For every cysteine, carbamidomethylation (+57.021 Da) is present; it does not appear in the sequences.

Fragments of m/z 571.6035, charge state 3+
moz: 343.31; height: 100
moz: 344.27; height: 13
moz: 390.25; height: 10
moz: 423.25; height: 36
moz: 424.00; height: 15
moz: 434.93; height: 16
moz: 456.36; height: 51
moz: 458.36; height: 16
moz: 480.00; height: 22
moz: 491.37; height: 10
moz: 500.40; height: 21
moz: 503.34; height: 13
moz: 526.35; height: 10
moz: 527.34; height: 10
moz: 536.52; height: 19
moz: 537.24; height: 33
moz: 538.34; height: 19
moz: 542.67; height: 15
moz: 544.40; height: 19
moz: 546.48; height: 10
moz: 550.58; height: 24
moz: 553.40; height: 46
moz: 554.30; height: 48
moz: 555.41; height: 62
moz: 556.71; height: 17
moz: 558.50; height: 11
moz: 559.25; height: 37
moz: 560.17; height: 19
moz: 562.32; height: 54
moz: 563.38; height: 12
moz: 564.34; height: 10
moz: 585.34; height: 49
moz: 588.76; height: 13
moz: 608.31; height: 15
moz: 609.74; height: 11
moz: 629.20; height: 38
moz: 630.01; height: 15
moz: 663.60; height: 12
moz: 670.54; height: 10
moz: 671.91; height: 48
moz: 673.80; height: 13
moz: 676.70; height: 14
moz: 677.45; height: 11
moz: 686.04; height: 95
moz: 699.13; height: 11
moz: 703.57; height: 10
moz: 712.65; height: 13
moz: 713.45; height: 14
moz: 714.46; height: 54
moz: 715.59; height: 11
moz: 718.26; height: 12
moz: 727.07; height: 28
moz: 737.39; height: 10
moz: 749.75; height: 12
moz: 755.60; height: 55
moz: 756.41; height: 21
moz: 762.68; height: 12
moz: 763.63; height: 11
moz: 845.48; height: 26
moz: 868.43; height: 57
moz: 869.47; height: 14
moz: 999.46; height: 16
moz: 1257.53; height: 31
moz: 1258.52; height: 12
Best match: DSGGGYAFIMEEIPAR (99%)
Molecular formula: C75H113N19O25S
Matched intensity: 51%
Measured neutral mass: 1711.789 Da
Residues whose order the peaks leave open: D1-G4, P14-R16
Peak labels:
- 343.31: y3
- 423.25: y7²⁺
- 434.93: b9²⁺
- 456.36: y4
- 480.00: y8²⁺
- 491.37: b10-H2O²⁺
- 500.40: b10²⁺
- 537.24: b6
- 553.40: y9²⁺
- 585.34: y5
- 588.76: y10²⁺
- 608.31: b7
- 629.20: b12²⁺
- 670.54: y11²⁺
- 686.04: b13²⁺
- 699.13: y12²⁺
- 714.46: y6
- 715.59: y6 isotope
- 737.39: b8-H2O
- 845.48: y7
- 868.43: b9
- 869.47: b9 isotope
- 999.46: b10
- 1257.53: b12
- 1258.52: b12 isotope

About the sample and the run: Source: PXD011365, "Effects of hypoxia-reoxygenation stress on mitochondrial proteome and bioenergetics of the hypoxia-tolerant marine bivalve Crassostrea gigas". The biological source of the sample is Magallana gigas. Sample conditions: material: gill mitochondria; extract: phosphoprotein-enriched mitochondrial proteins. Protein cleavage by trypsin. Fragment m/z values are accurate only to about 0.5.